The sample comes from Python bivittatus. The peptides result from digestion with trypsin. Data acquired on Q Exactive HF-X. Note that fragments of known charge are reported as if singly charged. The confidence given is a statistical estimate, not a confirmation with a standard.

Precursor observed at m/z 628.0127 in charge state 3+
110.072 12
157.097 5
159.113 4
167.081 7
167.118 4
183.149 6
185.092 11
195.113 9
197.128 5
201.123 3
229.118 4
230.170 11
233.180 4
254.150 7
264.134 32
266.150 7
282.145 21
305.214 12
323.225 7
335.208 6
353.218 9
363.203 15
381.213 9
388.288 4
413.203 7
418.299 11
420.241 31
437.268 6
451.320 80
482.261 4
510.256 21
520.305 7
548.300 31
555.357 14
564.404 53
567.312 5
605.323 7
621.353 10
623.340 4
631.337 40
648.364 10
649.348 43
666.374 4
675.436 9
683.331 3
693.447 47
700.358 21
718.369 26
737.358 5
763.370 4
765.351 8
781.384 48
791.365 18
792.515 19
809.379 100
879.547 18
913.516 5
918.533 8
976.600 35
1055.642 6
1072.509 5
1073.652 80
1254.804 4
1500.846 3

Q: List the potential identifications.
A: (+304.21)-DQTC(+57.02)PPSVELK(+304.21)
Estimated probability: 99%

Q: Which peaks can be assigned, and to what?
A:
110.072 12 unknown
157.097 5 PS-CO internal
159.113 4 unknown
167.081 7 PS-H2O internal
167.118 4 PP-CO internal
183.149 6 unknown
185.092 11 PS internal
195.113 9 PP internal
197.128 5 unknown
201.123 3 VE-CO internal
229.118 4 VE internal
230.170 11 unknown
233.180 4 unknown
254.150 7 unknown
264.134 32 PPS-H2O internal
266.150 7 unknown
282.145 21 PPS internal
305.214 12 whole tag
323.225 7 unknown
335.208 6 unknown
353.218 9 unknown
363.203 15 unknown
381.213 9 PPSV internal
388.288 4 unknown
413.203 7 PSVE internal
418.299 11 unknown
420.241 31 b1
437.268 6 unknown
451.320 80 y1
482.261 4 unknown
510.256 21 PPSVE internal
520.305 7 a2
548.300 31 b2
555.357 14 unknown
564.404 53 y2
567.312 5 unknown
605.323 7 unknown
621.353 10 a3
623.340 4 PPSVEL internal
631.337 40 b3-H2O
648.364 10 unknown
649.348 43 b3
666.374 4 unknown
675.436 9 y3-H2O
683.331 3 unknown
693.447 47 y3
700.358 21 unknown
718.369 26 unknown
737.358 5 unknown
763.370 4 unknown
765.351 8 unknown
781.384 48 a4
791.365 18 b4-H2O
792.515 19 y4
809.379 100 b4
879.547 18 y5
913.516 5 unknown
918.533 8 unknown
976.600 35 y6
1055.642 6 y7-H2O
1072.509 5 b7-H2O
1073.652 80 y7
1254.804 4 unknown
1500.846 3 unknown